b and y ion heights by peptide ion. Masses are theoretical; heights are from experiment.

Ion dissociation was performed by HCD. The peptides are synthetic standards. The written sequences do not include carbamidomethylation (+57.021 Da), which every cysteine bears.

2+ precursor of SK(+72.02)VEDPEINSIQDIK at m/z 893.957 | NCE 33
147.113 9 y(1)
260.197 9 y(2)
288.155 100 b(2)
375.224 7 y(3)
387.224 42 b(3)
503.282 14 y(4)
516.266 4 b(4)
578.814 2 y(10)^2
616.366 6 y(5)
631.293 4 b(5)
636.328 4 y(11)^2
703.398 8 y(6)
817.441 19 y(7)
930.525 9 y(8)
1059.568 4 y(9)
1156.621 71 y(10)
1271.648 19 y(11)
1400.690 23 y(12)
1499.759 16 y(13)

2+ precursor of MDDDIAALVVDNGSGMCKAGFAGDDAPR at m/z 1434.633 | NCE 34
175.119 27 y(1)
272.172 67 y(2)
343.209 100 y(3)
458.236 62 y(4)
573.263 8 y(5)
630.284 45 y(6)
701.321 35 y(7)
848.390 10 y(8)
905.411 62 y(9)
976.448 39 y(10)

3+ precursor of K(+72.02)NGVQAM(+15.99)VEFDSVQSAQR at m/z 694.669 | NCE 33
175.119 44 y(1)
300.161 12 b(5)^2
303.178 15 y(2)
315.166 20 b(2)
335.680 26 b(6)^2
372.188 12 b(3)
374.215 19 y(3)
409.197 40 b(7)^2
458.731 4 b(8)^2
461.247 68 y(4)
471.256 17 b(4)
589.305 100 y(5)
599.315 29 b(5)
670.352 57 b(6)
688.374 34 y(6)
775.406 85 y(7)
817.387 47 b(7)
890.415 79 b(16)^2
890.433 79 y(8)
916.456 16 b(8)
941.442 7 y(17)^2
1037.501 99 y(9)
1045.498 15 b(9)
1166.544 44 y(10)
1265.612 20 y(11)

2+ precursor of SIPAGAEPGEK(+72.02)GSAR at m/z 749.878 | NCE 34
175.119 5 y(1)
201.123 4 b(2)
246.156 1 y(2)
298.176 1 b(3)
333.188 1 y(3)
388.698 1 y(7)^2
390.210 5 y(4)
437.225 11 y(8)^2
501.746 1 y(9)^2
565.775 1 y(11)^2
590.326 7 y(5)
601.294 1 y(12)^2
649.820 20 y(13)^2
706.362 1 y(14)^2
719.368 2 y(6)
776.390 5 y(7)
873.442 100 y(8)
909.431 1 b(10)
1002.485 19 y(9)
1073.522 8 y(10)
1109.547 1 b(11)
1130.544 32 y(11)
1201.581 16 y(12)
1298.634 15 y(13)

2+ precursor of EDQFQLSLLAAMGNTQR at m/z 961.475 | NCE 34
175.119 12 y(1)
245.077 3 b(2)
303.178 5 y(2)
373.135 26 b(3)
404.225 6 y(3)
518.268 6 y(4)
520.204 10 b(4)
575.290 29 y(5)
648.262 6 b(5)
706.330 30 y(6)
761.346 5 b(6)
777.367 48 y(7)
848.404 75 y(8)
961.463 62 b(8)
961.488 62 y(9)
1074.572 37 y(10)
1145.584 2 b(10)
1161.604 100 y(11)
1216.621 1 b(11)
1274.688 55 y(12)
1402.747 29 y(13)
1549.816 11 y(14)

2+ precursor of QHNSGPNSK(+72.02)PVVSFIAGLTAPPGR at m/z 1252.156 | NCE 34
175.119 31 y(1)
266.125 19 b(2)
380.168 11 b(3)
426.246 79 y(4)
497.283 15 y(5)
598.331 12 y(6)
768.436 23 y(8)
839.473 21 y(9)
952.557 18 y(10)
1186.658 34 y(12)
1285.726 20 y(13)
1481.848 100 y(15)